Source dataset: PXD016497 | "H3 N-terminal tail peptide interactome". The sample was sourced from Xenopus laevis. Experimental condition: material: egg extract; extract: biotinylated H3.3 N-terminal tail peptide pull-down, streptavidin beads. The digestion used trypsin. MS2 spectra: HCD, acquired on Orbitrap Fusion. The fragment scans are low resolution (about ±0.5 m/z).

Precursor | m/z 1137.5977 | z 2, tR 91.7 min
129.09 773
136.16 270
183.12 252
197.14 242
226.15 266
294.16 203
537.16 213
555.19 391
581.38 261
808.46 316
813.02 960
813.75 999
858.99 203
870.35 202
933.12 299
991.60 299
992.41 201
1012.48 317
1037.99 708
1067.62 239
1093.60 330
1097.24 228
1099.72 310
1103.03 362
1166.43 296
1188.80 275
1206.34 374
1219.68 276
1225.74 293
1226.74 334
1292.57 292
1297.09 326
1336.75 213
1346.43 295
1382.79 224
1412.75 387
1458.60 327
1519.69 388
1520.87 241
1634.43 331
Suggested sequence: VTPLTQDPTEVTAIGAVEASFK
Probability correct: 0.90
Alternative assignments: none found
Modifications: none; Molecular formula: C101H164N24O35; Precursor error: +0.8 ppm; Matched intensity: 27%; Bonds covered: 6 of 21
Marked peaks: 294.16 y2, 581.38 y5, 808.46 y8, 1093.60 y11, 1519.69 y15, 1037.99 y20^2, 129.09 y1-18, 183.12 b2-18, 1336.75 b13-17, 1520.87 y15 M+1